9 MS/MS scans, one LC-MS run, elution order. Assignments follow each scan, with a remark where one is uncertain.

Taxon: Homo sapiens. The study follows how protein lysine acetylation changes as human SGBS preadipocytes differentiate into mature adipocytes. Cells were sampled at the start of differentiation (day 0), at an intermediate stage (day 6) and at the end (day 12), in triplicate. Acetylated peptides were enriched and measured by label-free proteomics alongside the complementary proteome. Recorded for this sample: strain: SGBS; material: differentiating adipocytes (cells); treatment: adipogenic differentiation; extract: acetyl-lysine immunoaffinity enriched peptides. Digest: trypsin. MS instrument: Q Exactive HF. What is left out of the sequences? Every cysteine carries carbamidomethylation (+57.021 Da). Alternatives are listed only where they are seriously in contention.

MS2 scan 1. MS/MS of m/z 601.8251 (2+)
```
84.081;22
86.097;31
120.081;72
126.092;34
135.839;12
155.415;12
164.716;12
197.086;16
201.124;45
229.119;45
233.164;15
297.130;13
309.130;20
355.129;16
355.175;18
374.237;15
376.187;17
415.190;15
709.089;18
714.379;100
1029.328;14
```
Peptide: EVFIPQDGK[+42.0106]K [probable, 85%]; alternatively EVFIPQDGKK[+42.0106] [outside chance, 5%]
Localization is not certain.
Peak annotations for the leading candidate: 374.24 -> y3, 229.12 -> b2, 376.19 -> b3, 714.38 -> b6, 201.12 -> a2, 84.08 -> immonium K-17, 86.10 -> immonium L/I, 120.08 -> immonium F, 126.09 -> immonium K(ac)-17

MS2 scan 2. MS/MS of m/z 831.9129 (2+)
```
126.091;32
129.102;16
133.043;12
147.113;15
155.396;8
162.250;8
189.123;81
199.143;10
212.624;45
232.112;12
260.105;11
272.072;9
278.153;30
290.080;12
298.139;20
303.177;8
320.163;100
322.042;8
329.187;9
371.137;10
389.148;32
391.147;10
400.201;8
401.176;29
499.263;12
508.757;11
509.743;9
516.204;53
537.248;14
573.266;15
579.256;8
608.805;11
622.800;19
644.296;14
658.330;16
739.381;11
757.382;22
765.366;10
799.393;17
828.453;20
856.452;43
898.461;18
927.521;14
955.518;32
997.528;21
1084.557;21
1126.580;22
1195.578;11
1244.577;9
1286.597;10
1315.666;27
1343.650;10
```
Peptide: REDDK[+42.0106]LVVECVMK [probable, 85%]; alternatively REDDKLVVECVMK[+42.0106] [outside chance, 15%]
Localization is not certain.
Peak annotations for the leading candidate: 147.11 -> y1, 278.15 -> y2, 537.25 -> y4, 765.37 -> y6, 401.18 -> b3, 516.20 -> b4, 799.39 -> b6, 400.20 -> b6^2, 898.46 -> b7, 997.53 -> b8, 499.26 -> b8^2, 1126.58 -> b9, 1286.60 -> b10, 129.10 -> y1-18, 371.14 -> int VEC-18, 389.15 -> int VEC, 391.15 -> int CVM, 126.09 -> immonium K(ac)-17, 133.04 -> immonium C(cam)

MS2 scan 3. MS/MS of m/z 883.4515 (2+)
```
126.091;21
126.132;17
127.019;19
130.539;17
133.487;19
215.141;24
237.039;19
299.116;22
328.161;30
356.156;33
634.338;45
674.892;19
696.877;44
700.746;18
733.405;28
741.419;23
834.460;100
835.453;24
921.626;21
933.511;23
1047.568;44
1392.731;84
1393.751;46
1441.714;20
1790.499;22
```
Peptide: STGGAPTFNVTVTK[+42.0106]TDK [probable, 85%]; alternatively something unlisted [outside chance, 15%]
Peak annotations: 634.34 -> y5, 733.41 -> y6, 834.46 -> y7, 933.51 -> y8, 1047.57 -> y9, 1392.73 -> y12, 696.88 -> y12^2, 356.16 -> b5-18, 126.09 -> immonium K(ac)-17

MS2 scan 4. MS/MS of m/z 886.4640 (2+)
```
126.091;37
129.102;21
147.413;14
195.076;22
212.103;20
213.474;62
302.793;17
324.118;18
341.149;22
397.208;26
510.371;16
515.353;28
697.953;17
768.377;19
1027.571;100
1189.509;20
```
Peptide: NPEK[+42.0106]SFPVNSDVGVLK [probable, 90%]
Peak annotations: 515.35 -> y5, 1027.57 -> y10, 212.10 -> b2, 341.15 -> b3, 129.10 -> y1-18, 195.08 -> b2-17, 324.12 -> b3-17, 397.21 -> int PEK[+42.0106], 126.09 -> immonium K(ac)-17

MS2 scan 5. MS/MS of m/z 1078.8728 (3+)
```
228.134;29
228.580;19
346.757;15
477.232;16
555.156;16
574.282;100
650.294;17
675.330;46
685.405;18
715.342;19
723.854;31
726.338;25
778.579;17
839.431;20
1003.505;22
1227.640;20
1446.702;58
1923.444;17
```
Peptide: VQETGDIVISNAYVDLAPTSGTSAK[+42.0106]TPSEGGK [uncertain, 60%]; alternatively something unlisted [uncertain, 40%]
Peak annotations: 477.23 -> y5, 574.28 -> y6, 675.33 -> y7, 1003.51 -> y10, 1446.70 -> y15, 723.85 -> y15^2, 228.13 -> b2, 715.34 -> y15-17^2, 726.34 -> b7-17

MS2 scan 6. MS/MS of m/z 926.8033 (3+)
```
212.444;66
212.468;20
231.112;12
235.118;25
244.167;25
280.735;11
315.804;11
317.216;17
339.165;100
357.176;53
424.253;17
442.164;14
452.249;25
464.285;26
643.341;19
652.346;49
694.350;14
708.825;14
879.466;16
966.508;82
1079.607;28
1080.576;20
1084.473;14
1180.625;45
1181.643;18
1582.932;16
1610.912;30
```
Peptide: EGK[+42.0106]LQPHEFQGGTFTISNLGMFGIK [probable, 90%]
Peak annotations: 317.22 -> y3, 464.29 -> y4, 652.35 -> y6, 879.47 -> y8, 966.51 -> y9, 1079.61 -> y10, 1180.63 -> y11, 357.18 -> b3, 339.17 -> b3-18, 452.25 -> b4-18, 235.12 -> int PH

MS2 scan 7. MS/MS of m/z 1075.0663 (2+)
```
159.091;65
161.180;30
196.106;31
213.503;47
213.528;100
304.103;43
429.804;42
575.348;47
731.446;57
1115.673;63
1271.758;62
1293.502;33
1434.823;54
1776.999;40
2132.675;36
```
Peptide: EGWPSSAYGVTK[+42.0106]IGVTVLSR [probable, 90%]
Peak annotations: 575.35 -> y5, 731.45 -> y7, 1115.67 -> y10, 1271.76 -> y12, 1434.82 -> y13, 159.09 -> immonium W

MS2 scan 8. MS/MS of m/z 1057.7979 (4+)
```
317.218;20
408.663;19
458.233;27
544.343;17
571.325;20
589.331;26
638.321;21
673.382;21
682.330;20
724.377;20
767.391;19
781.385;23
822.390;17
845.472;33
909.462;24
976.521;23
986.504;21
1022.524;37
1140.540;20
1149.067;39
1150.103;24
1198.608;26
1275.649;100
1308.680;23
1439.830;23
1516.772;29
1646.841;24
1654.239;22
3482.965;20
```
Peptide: FGTK[+42.0106]LGSDIKLEDSLWVSLTDQHVQLPMAMTAENLAVK [favoured, 75%]; alternatively [+42.0106]-FGTKLGSDIKLEDSLWVSLTDQHVQLPMAMTAENLAVK [outside chance, 15%]
Localization is not certain.
Peak annotations for the leading candidate: 317.22 -> y3, 544.34 -> y5, 673.38 -> y6, 845.47 -> y8, 976.52 -> y9, 1275.65 -> y12, 638.32 -> y12^2, 1516.77 -> y14, 1149.07 -> y21^2, 1198.61 -> y22^2, 589.33 -> b5, 767.39 -> b14^2, 1646.84 -> b15, 458.23 -> b4-18, 571.33 -> b5-18

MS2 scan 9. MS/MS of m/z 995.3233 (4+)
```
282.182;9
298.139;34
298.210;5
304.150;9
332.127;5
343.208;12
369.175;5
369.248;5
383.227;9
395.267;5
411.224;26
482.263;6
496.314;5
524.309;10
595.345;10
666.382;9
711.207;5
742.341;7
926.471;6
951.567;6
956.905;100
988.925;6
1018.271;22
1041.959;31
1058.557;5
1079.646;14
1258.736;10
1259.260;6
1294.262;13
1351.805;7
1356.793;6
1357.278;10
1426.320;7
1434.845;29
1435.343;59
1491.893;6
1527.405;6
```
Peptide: MEAPAELLAALPALATALALLLAWLLVRRGAAASPEPAR [uncertain, 60%]; alternatively something unlisted [uncertain, 40%]
Peak annotations: 343.21 -> y3, 1258.74 -> y24^2, 1294.26 -> y25^2, 1434.85 -> y28^2, 956.91 -> y28^3, 1041.96 -> y31^3, 1079.65 -> y32^3, 332.13 -> b3, 742.34 -> b7, 926.47 -> b9, 1018.27 -> b29^3, 1426.32 -> y28-17^2, 282.18 -> int ALP, 298.14 -> int EAP, 298.21 -> int LLA, 369.18 -> int EAPA, 369.25 -> int LLAA, 395.27 -> int LPAL, 411.22 -> int PAEL, 524.31 -> int PAELL, 595.35 -> int PAELLA, 1435.34 -> y28^2 M+1